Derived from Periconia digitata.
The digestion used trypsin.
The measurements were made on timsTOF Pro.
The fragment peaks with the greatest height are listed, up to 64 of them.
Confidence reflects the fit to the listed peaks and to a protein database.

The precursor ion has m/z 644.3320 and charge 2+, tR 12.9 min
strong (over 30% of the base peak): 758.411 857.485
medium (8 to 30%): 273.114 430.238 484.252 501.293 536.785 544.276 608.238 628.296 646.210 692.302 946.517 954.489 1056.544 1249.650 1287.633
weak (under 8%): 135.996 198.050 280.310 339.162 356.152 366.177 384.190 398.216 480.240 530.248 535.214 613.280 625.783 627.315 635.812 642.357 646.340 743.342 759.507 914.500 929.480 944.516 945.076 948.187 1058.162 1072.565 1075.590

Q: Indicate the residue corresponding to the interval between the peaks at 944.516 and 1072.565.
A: The residue mass of glutamine (Q) is 128.059, which matches the gap of 128.049.

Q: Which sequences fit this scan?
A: GSAQSVITNPSAR 99%

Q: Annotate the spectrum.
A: {"y4": 430.238, "b6": 530.248, "y10++": 536.785, "y5": 544.276, "y6-H2O": 627.315, "y6-NH3": 628.296, "precursor-NH3++": 635.812, "y7": 758.411, "y8": 857.485, "y9": 944.516, "y10": 1072.565}